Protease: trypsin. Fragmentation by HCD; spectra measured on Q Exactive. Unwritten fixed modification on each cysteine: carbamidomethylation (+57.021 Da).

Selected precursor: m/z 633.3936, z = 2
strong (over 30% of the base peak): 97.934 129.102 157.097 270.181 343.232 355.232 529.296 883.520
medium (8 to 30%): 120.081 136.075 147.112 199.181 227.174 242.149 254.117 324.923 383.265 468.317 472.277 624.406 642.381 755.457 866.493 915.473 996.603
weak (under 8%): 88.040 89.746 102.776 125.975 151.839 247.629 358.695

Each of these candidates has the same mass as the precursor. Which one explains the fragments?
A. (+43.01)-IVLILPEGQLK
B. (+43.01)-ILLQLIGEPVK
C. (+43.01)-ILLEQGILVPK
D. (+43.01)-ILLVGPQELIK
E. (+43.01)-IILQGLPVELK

(+43.01)-ILLQLIGEPVK, candidate B.

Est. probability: 90%
Interpreted peaks: {"270.181": "b2", "157.097": "b1", "129.102": "a1", "343.232": "y3", "529.296": "y5", "355.232": "int(LLQ)", "883.520": "y8", "755.457": "y7", "642.381": "y6", "383.265": "b3", "147.112": "y1", "996.603": "y9", "624.406": "b5", "242.149": "int(LQ)", "866.493": "y8-NH3", "472.277": "y4", "199.181": "int(LL-CO)", "227.174": "int(LL)", "468.317": "int(LLQL)"}